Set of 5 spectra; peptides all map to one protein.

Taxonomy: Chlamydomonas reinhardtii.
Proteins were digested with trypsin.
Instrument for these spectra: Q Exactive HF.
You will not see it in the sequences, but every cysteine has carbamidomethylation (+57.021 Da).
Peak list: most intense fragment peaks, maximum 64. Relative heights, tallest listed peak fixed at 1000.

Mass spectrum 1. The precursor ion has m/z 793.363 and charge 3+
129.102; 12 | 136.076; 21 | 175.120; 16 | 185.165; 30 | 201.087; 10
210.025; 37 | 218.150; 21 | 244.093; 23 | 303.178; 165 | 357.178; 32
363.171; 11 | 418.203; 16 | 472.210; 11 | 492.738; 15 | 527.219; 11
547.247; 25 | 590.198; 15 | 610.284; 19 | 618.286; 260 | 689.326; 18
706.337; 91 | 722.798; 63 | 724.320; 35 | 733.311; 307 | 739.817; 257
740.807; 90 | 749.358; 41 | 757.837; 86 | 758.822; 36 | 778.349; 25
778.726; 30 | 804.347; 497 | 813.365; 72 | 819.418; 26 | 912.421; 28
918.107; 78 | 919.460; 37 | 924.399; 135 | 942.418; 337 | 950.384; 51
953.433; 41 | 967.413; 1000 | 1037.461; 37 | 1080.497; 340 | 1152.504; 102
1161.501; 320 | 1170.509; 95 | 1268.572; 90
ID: EGPTKDNAEIDQLYADAEDQR
Estimated confidence: 99%
Assignments: 967.413 y8; 804.347 y7; 1080.497 y9; 942.418 b9; 733.311 y6; 618.286 y5; 303.178 y2; 924.399 b9-H2O; 1152.504 b11-H2O; 706.337 b13^2; 813.365 b8; 950.384 y8-NH3; 724.320 b7-H2O; 357.178 int IDQ; 547.247 y4; 244.093 int DQ; 136.076 Imm-Y; 610.284 b6-H2O; 175.120 y1; 418.203 y3; 201.087 int AE

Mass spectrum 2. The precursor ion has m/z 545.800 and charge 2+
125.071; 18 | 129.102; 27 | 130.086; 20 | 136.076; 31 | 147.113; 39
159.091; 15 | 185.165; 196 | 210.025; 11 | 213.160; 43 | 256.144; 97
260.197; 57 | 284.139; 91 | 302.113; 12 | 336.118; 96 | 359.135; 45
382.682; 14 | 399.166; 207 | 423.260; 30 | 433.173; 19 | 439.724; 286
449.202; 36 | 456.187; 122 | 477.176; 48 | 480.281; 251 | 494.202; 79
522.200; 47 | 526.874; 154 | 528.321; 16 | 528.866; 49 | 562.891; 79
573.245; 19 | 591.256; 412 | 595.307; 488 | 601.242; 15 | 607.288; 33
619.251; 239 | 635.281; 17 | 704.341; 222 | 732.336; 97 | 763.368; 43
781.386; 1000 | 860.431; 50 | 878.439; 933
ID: IVPWDGYLK
Estimated confidence: 99%
Assignments: 781.386 y6; 878.439 y7; 595.307 y5; 439.724 y7^2; 480.281 y4; 619.251 int PWDGY; 399.166 int PWD; 185.165 a2; 456.187 int PWDG; 732.336 int PWDGYL; 256.144 int PW-CO; 336.118 int DGY; 284.139 int PW; 260.197 y2; 860.431 y7-H2O; 522.200 int WDGY; 359.135 int WDG; 213.160 b2; 147.113 y1; 449.202 int DGYL; 136.076 Imm-Y; 423.260 y3; 129.102 y1-H2O; 130.086 y1-NH3; 159.091 Imm-W; 382.682 y6-NH3^2; 302.113 int WD

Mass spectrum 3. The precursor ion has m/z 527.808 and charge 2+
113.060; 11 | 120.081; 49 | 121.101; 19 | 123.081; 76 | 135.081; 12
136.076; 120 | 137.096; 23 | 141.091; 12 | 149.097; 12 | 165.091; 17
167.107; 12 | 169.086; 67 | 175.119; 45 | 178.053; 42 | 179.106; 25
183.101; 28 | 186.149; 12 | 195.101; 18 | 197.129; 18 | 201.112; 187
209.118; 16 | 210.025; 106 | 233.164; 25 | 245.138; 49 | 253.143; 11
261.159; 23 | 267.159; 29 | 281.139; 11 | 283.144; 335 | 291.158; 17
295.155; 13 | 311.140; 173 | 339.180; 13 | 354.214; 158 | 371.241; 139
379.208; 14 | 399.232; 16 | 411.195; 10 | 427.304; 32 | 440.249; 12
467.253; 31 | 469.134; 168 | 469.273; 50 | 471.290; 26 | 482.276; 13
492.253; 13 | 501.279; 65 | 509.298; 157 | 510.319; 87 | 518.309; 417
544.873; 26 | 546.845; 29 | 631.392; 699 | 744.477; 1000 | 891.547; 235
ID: YFILFPVR
Estimated confidence: 99%
Assignments: 744.477 y6; 631.392 y5; 518.309 y4; 283.144 a2; 891.547 y7; 311.140 b2; 354.214 y3-NH3; 371.241 y3; 136.076 Imm-Y; 501.279 y4-NH3; 120.081 Imm-F; 175.119 y1; 233.164 int FI-CO; 261.159 int FI; 197.129 int PV

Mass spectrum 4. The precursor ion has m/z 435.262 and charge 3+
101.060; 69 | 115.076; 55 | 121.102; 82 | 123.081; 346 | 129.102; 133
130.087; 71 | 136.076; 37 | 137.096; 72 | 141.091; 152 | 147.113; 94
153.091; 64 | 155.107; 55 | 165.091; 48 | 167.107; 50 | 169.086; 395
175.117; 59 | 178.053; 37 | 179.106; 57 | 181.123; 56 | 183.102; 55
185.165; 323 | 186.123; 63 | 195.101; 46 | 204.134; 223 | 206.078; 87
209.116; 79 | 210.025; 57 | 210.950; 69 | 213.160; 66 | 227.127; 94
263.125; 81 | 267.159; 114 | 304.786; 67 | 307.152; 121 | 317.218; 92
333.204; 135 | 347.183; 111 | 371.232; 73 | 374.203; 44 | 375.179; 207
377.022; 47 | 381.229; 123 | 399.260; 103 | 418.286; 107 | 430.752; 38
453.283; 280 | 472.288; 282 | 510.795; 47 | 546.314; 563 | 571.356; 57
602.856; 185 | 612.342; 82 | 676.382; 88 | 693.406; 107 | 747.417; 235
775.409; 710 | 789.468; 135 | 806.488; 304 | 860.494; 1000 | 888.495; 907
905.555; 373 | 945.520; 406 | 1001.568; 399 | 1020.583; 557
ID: VLADVLRGYLGK
Estimated confidence: 99%
Assignments: 546.314 y10^2; 1020.583 y9; 905.555 y8; 185.165 a2; 806.488 y7; 453.283 y8^2; 204.134 y2; 602.856 y11^2; 789.468 y7-NH3; 129.102 y1-H2O; 693.406 y6; 147.113 y1; 317.218 y3; 676.382 y6-NH3; 130.087 y1-NH3; 213.160 b2; 186.123 y2-H2O; 510.795 y9^2; 136.076 Imm-Y

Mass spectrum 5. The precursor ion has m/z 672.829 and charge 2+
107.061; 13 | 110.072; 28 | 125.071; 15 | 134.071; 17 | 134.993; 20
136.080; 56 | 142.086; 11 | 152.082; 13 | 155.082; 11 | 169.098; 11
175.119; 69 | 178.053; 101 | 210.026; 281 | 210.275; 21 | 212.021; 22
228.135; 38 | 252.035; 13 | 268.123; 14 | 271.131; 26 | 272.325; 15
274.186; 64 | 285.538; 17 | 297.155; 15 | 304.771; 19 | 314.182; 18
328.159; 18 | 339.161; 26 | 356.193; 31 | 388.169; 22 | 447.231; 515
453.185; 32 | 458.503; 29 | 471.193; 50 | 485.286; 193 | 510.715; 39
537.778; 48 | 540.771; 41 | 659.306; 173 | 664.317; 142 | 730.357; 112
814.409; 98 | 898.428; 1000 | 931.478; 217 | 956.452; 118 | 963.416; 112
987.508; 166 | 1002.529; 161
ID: (+42.01)-VETSRAPDGTNR
Estimated confidence: 99%
Assignments: 898.428 b8; 447.231 y4; 659.306 y6; 664.317 precursor-NH3^2; 956.452 y9-NH3; 730.357 y7; 175.119 y1; 537.778 y10^2; 271.131 b2; 142.086 b1; 169.098 int AP

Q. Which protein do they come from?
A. Glycerol-3-phosphate acyltransferase (CHLRE_06g273250v5, H9CTH0).

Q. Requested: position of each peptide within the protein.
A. VETSRAPDGTNR (2-13), EGPTKDNAEIDQLYADAEDQR (48-68), YFILFPVR (127-134), IVPWDGYLK (374-382), VLADVLRGYLGK (400-411).

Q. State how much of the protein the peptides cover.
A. Residues covered: 62; residues in the protein: 456; coverage: 14%.